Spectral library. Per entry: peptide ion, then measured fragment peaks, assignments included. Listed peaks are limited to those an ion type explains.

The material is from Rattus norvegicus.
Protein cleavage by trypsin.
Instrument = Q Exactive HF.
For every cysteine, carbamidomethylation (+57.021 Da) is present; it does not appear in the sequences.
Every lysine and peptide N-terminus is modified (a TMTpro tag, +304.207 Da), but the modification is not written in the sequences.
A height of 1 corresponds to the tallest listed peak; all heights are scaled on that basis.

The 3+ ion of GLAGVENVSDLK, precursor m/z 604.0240
m=1246.662;h=0.03 b10
m=1044.601;h=0.14 b8
m=979.574;h=0.03 y6
m=945.532;h=0.51 b7
m=917.538;h=0.05 a7
m=865.531;h=0.05 y5
m=831.489;h=0.65 b6
m=803.495;h=0.04 a6
m=766.463;h=0.83 y4
m=748.453;h=0.07 y4-H2O
m=702.447;h=1.00 b5
m=679.431;h=0.31 y3
m=674.452;h=0.20 a5
m=661.421;h=0.03 y3-H2O
m=564.404;h=0.41 y2
m=546.357;h=0.35 b3
m=475.320;h=0.20 b2
m=451.320;h=0.68 y1
m=447.325;h=0.04 a2
m=362.236;h=0.07 b1
m=343.161;h=0.04 VEN internal
m=305.214;h=0.07 cleaved tag
m=244.093;h=0.11 EN internal
m=229.118;h=0.03 VE internal
m=226.082;h=0.16 EN-H2O internal
m=214.119;h=0.04 NV internal
m=201.123;h=0.03 VE-CO internal
m=186.124;h=0.10 NV-CO internal
m=157.097;h=0.03 GV internal
ID confidence: secure, 99%

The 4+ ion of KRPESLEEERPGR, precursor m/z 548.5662
m=2191.243;h=1.00 parent
m=1706.956;h=0.03 b9
m=1577.914;h=0.09 b8
m=1549.922;h=0.03 a8
m=1448.875;h=0.04 b7
m=1298.633;h=0.03 y11
m=1072.536;h=0.02 y9
m=743.379;h=0.04 y6
m=614.337;h=0.14 y5
m=329.193;h=0.04 y3
m=243.151;h=0.03 y4 2+
m=175.119;h=0.02 y1
ID confidence: secure, 99%